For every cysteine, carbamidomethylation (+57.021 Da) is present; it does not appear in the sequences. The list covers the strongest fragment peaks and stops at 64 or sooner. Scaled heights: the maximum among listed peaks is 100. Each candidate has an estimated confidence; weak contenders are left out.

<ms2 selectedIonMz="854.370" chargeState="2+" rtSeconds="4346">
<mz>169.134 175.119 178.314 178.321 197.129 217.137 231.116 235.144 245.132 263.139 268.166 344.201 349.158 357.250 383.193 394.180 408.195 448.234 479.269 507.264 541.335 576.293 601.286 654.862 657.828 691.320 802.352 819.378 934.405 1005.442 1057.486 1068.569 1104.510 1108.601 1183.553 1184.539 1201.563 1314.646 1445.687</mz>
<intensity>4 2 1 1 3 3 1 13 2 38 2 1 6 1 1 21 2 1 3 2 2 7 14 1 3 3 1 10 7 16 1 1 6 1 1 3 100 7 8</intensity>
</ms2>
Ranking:
#1 HQNQWYTVCQTGW 50%
Measured neutral mass: 1706.725 Da
Fragment annotation:
| m/z | ion |
|---|---|
| 1057.486 | b8 |

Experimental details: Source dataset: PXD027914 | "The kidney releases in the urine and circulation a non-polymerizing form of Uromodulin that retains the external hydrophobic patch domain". Source species: Homo sapiens. The enzyme used for digestion was trypsin. Fragmentation method: HCD.